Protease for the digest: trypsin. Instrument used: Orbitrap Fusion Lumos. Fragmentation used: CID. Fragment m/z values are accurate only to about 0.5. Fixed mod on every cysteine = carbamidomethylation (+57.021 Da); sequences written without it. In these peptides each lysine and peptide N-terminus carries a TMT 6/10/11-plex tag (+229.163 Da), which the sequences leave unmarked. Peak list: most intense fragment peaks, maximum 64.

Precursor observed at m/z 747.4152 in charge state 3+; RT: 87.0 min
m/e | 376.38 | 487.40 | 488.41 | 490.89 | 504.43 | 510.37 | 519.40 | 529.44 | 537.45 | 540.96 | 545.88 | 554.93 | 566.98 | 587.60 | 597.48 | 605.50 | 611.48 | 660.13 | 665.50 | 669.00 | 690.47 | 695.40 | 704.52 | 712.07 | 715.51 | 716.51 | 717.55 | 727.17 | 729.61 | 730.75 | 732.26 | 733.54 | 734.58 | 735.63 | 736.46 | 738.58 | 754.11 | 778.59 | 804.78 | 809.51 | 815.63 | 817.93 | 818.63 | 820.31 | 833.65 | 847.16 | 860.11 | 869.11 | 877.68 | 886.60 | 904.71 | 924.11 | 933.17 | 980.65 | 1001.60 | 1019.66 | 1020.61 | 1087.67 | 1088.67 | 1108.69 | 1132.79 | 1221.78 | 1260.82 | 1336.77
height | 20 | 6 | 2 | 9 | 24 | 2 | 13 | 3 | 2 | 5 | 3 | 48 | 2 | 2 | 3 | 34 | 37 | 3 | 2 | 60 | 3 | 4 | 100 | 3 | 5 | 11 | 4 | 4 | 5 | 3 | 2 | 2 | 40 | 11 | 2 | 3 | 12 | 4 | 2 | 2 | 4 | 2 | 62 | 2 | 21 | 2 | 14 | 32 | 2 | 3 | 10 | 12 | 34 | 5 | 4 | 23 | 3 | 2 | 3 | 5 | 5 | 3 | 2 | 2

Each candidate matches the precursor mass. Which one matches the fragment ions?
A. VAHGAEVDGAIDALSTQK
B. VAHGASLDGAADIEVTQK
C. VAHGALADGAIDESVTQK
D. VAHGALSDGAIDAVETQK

D, i.e. VAHGALSDGAIDAVETQK.

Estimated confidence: 0.99
Ions assigned:
| m/z | ion |
|---|---|
| 704.52 | b13++ |
| 818.63 | b15++ |
| 669.00 | b12++ |
| 554.93 | b10++ |
| 734.58 | y4 |
| 611.48 | b11++ |
| 605.50 | y3 |
| 933.17 | b17++ |
| 869.11 | b16++ |
| 504.43 | y2 |
| 1019.66 | y7 |
| 833.65 | y5 |
| 376.38 | y1 |
| 860.11 | b16-H2O++ |
| 519.40 | b9++ or b3-H2O |
| 924.11 | b17-H2O++ |
| 754.11 | b14++ |
| 735.63 | y4 M+1 |
| 716.51 | y4-H2O |
| 904.71 | y6 |
| 490.89 | b8++ |
| 487.40 | y2-NH3 |
| 980.65 | b8 |
| 1132.79 | y8 |
| 1108.69 | b10 |
| 1001.60 | y7-H2O |
| 778.59 | b6 |
| 1221.78 | b11 |
| 545.88 | b10-H2O++ |
| 1020.61 | y7 M+1 |
| 886.60 | y6-H2O |
| 665.50 | b5 |
| 537.45 | b3 |
| 809.51 | b15-H2O++ |
| 566.98 | y8++ |
| 1260.82 | y10 |
| 1336.77 | b12 |
| 488.41 | y2-NH3 M+1 |